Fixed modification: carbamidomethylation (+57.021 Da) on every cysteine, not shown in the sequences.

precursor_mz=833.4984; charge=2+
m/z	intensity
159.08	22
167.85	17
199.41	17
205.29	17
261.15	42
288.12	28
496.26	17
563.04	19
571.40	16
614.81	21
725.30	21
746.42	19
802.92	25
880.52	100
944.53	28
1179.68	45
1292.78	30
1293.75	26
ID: SAEALEIRPLVILNK [85%]
Formula: C75H132N20O22 | Monoisotopic mass: 1664.9825 Da | Precursor mass error: -0.2 ppm | Intensity explained: 33% | Protein match: Small ribosomal subunit biogenesis GTPase RsgA (rsgA, Q1LK73) | Residues: 121-135 | Taxon: Cupriavidus metallidurans | Cleavage: one end was not made by the enzyme | Stretches of unproven order: S1-A2, A4-V11, N14-K15
Fragment assignments:
159.08,b2+
261.15,y2+
288.12,b3+
1179.68,b11+
1292.78,b12+

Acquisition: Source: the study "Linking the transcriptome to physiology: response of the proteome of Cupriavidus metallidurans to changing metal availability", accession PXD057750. The origin of the sample is Cupriavidus metallidurans CH34. Sample conditions: medium: Tris-buffered mineral salt medium with sodium gluconate. Protease for the digest: trypsin. Acquisition: HCD on Orbitrap Exploris 480.